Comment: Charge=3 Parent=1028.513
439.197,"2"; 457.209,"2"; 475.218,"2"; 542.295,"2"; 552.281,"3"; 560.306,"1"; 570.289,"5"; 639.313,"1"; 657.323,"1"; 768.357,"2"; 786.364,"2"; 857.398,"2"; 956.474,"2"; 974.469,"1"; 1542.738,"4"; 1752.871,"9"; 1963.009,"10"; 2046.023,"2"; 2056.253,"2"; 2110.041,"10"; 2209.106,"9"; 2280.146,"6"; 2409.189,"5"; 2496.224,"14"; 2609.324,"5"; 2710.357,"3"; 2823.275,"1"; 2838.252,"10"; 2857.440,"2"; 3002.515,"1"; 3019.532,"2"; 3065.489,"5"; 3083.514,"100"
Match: EPFTLSEAVM[+15.9949]PIPLPERGEDLAEAAQEK (0.90)
Modified residues: oxidation on M10
Chemical formula: C135H215N33O47S
Matched intensity: 82%
Backbone bonds with an ion: 11 of 27
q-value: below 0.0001
Observed mass: 3082.517 Da
Peak annotations:
  457.209 b4-18
  475.218 b4
  570.289 b5-18
  657.323 b6-18
  786.364 b7-18
  857.398 b8-18
  956.474 b9-18
  1542.738 y14
  1752.871 y16
  1963.009 y18
  2110.041 b19
  2209.106 y20
  2280.146 y21
  2409.189 b22
  2496.224 y23
  2710.357 y25
  2857.440 y26
  3083.514 prec

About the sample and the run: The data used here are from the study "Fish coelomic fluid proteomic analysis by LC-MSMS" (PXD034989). The protease here was trypsin. Spectrometer: timsTOF Pro.